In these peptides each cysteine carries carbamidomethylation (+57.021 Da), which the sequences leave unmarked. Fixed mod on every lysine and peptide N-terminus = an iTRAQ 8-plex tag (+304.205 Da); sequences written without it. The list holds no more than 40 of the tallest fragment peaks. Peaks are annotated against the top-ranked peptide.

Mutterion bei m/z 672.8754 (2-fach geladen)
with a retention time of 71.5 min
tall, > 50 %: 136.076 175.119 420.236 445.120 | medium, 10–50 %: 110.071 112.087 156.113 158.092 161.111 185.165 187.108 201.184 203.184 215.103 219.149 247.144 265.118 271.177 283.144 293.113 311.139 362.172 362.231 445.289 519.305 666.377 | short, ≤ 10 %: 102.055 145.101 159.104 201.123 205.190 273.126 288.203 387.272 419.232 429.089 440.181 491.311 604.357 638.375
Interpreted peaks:
* 102.055 = imm(E)
* 112.087 = imm(R-17)
* 136.076 = imm(Y)
* 158.092 = y1-17
* 175.119 = y1
* 219.149 = VF-28 internal
* 247.144 = VF internal
* 265.118 = YE-28 internal
* 271.177 = y2-17
* 283.144 = FY-28 internal
* 288.203 = y2
* 293.113 = YE internal
* 311.139 = FY internal
* 387.272 = y3
* 420.236 = b1
* 440.181 = FYE internal
* 491.311 = a2
* 519.305 = b2
* 666.377 = b3
Sequences that fit:
1) DVFYEVLR, secure
Modified residues: only the fixed ones
Elemental formula: C56[13C]7H97N14[15N]O17
Bonds covered: 6 of 7
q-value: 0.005
Precursor neutral mass: 1343.736 Da
Order taken from the database: Y4-E5

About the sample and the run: Species: Rattus rattus. Sample details: material: INS-1E insulinoma cells; strain: INS-1E. Proteolysis was carried out with trypsin. Instrument used: LTQ Orbitrap Velos. Fragmentation used: HCD.